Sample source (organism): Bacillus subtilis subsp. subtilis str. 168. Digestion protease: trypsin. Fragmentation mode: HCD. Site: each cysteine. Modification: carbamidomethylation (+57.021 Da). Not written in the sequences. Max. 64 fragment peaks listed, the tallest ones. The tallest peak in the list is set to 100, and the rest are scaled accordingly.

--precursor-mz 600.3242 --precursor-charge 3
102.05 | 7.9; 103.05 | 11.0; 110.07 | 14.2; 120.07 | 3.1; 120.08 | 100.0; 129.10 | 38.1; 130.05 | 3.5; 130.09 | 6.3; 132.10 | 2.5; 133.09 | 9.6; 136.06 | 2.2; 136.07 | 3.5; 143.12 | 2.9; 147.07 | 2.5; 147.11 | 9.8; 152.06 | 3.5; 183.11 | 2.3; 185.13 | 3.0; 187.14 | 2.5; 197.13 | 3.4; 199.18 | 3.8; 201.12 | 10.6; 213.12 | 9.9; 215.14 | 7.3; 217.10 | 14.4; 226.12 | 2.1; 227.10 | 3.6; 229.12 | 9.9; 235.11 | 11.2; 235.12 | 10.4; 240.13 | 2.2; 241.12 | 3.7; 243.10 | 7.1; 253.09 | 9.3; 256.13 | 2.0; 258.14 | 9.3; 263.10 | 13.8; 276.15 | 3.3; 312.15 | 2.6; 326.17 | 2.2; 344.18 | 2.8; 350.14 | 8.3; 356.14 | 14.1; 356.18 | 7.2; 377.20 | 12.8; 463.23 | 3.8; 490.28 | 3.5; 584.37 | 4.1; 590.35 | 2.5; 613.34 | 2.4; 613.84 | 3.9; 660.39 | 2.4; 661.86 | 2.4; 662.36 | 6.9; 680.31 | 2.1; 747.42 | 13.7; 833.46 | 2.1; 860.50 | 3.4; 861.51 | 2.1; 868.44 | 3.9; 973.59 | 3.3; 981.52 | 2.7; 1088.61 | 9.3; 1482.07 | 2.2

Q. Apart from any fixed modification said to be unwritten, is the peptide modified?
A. The answer is no.

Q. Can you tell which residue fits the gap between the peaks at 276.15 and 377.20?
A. The match is threonine (T): gap 101.05, residue mass 101.05.

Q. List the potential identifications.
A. FDITPHDLISGIITEK
Est. probability: 99%

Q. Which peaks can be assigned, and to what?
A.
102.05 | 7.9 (imm E); 103.05 | 11.0 (?); 110.07 | 14.2 (imm H); 120.07 | 3.1 (?); 120.08 | 100.0 (imm F); 129.10 | 38.1 (y1-H2O); 130.05 | 3.5 (?); 130.09 | 6.3 (y1-NH3); 132.10 | 2.5 (?); 133.09 | 9.6 (?); 136.06 | 2.2 (?); 136.07 | 3.5 (?); 143.12 | 2.9 (?); 147.07 | 2.5 (?); 147.11 | 9.8 (y1); 152.06 | 3.5 (?); 183.11 | 2.3 (int IS-H2O); 185.13 | 3.0 (?); 187.14 | 2.5 (int IT-CO); 197.13 | 3.4 (int IT-H2O); 199.18 | 3.8 (?); 201.12 | 10.6 (int IS); 213.12 | 9.9 (?); 215.14 | 7.3 (int IT); 217.10 | 14.4 (?); 226.12 | 2.1 (?); 227.10 | 3.6 (?); 229.12 | 9.9 (int DI); 235.11 | 11.2 (a2); 235.12 | 10.4 (int PH); 240.13 | 2.2 (?); 241.12 | 3.7 (?); 243.10 | 7.1 (?); 253.09 | 9.3 (int HD); 256.13 | 2.0 (?); 258.14 | 9.3 (y2-H2O); 263.10 | 13.8 (b2); 276.15 | 3.3 (y2); 312.15 | 2.6 (?); 326.17 | 2.2 (int ITE-H2O); 344.18 | 2.8 (int ITE); 350.14 | 8.3 (int PHD); 356.14 | 14.1 (?); 356.18 | 7.2 (?); 377.20 | 12.8 (y3); 463.23 | 3.8 (int PHDL); 490.28 | 3.5 (y4); 584.37 | 4.1 (?); 590.35 | 2.5 (?); 613.34 | 2.4 (y11++); 613.84 | 3.9 (?); 660.39 | 2.4 (y6); 661.86 | 2.4 (y12++); 662.36 | 6.9 (?); 680.31 | 2.1 (?); 747.42 | 13.7 (y7); 833.46 | 2.1 (?); 860.50 | 3.4 (y8); 861.51 | 2.1 (?); 868.44 | 3.9 (?); 973.59 | 3.3 (y9); 981.52 | 2.7 (?); 1088.61 | 9.3 (y10); 1482.07 | 2.2 (?)

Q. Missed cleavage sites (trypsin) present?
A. No site was missed.

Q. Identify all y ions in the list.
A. y1, y2, y3, y4, y6, y7, y8, y9, y10, y11 and y12.

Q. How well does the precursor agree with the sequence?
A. The calculated m/z equals 600.3244; accordingly, the error equals -0.3 ppm.